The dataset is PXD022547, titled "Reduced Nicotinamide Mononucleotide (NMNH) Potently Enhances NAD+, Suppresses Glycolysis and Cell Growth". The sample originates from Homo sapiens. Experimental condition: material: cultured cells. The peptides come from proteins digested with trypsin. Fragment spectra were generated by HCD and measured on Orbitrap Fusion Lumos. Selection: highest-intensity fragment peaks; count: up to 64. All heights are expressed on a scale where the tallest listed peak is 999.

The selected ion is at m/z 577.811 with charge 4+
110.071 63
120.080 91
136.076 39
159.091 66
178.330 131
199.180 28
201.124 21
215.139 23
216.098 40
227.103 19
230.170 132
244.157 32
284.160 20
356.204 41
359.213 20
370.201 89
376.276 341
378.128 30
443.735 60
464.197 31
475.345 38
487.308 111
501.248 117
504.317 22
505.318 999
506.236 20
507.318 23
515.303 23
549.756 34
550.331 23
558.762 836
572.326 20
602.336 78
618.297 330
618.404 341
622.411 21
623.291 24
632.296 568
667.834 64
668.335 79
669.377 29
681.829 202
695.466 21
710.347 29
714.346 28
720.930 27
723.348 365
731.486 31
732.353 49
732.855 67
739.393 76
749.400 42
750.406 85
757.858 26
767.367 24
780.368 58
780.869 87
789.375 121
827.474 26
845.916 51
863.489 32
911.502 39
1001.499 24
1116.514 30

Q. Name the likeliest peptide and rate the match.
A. (+229.16)-EVGSHFDDFVTNLIEK(+229.16) (99%)

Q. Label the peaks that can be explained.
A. 376.276: y1, 505.318: y2, 618.404: y3, 731.486: y4, 359.213: b1, 515.303: b3, 602.336: b4, 739.393: b5, 370.201: b5++, 443.735: b6++, 501.248: b7++, 1116.514: b8, 558.762: b8++, 632.296: b9++, 681.829: b10++, 732.353: b11++, 789.375: b12++, 845.916: b13++, 244.157: y2-H2O++, 549.756: b8-H2O++, 623.291: b9-H2O++, 723.348: b11-H2O++, 780.368: b12-H2O++, 780.869: b12-NH3++, 487.308: a3, 201.124: internal VT, 216.098: internal TN, 378.128: internal FDD, 110.071: immonium H, 120.080: immonium F, 230.170: intact tag, 732.855: b11++ isotope

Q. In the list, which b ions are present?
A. b1, b3, b4, b5, b6, b7, b8, b9, b10, b11, b12 and b13.